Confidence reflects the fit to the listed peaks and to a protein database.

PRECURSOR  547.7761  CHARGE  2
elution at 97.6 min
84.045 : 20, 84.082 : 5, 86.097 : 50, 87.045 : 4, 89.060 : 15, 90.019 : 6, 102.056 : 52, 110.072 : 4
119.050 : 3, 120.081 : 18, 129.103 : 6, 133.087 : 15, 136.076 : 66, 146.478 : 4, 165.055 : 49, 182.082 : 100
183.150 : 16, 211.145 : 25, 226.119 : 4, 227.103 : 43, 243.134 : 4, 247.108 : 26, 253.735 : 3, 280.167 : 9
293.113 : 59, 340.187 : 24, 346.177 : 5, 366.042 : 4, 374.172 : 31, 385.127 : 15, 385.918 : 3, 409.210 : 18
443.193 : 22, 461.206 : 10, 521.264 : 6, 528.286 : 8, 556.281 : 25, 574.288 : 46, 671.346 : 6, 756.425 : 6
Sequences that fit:
  PEFSLPLEY (prob. 99%)
Mods: none
Monoisotopic mass: 1093.5332 Da
Mass error: +4.1 ppm
Explained intensity: 75%
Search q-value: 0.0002
Source protein: E3 ubiquitin-protein ligase RNF13 (RNF13, O43567)
Protein positions: 174-182
Protein's organism: Homo sapiens
Neutral mass: 1093.538 Da
Ion assignments:
84.045 : 20 = imm. E-H2O, 84.082 : 5 = unknown, 86.097 : 50 = imm. L/I, 87.045 : 4 = unknown, 89.060 : 15 = unknown, 90.019 : 6 = unknown, 102.056 : 52 = imm. E, 110.072 : 4 = unknown
119.050 : 3 = unknown, 120.081 : 18 = imm. F, 129.103 : 6 = unknown, 133.087 : 15 = unknown, 136.076 : 66 = imm. Y, 146.478 : 4 = unknown, 165.055 : 49 = unknown, 182.082 : 100 = y1
183.150 : 16 = int. LP-CO, 211.145 : 25 = int. LP, 226.119 : 4 = unknown, 227.103 : 43 = b2, 243.134 : 4 = int. LE, 247.108 : 26 = unknown, 253.735 : 3 = unknown, 280.167 : 9 = unknown
293.113 : 59 = y2-H2O, 340.187 : 24 = int. PLE, 346.177 : 5 = a3, 366.042 : 4 = unknown, 374.172 : 31 = b3, 385.127 : 15 = unknown, 385.918 : 3 = unknown, 409.210 : 18 = unknown
443.193 : 22 = b4-H2O, 461.206 : 10 = b4, 521.264 : 6 = y4, 528.286 : 8 = unknown, 556.281 : 25 = b5-H2O, 574.288 : 46 = b5, 671.346 : 6 = b6, 756.425 : 6 = unknown

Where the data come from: The sample comes from Homo sapiens. Sample details: extract: MHC class I immunoprecipitated peptides. Digestion enzyme: none used. Recorded on orbitrap.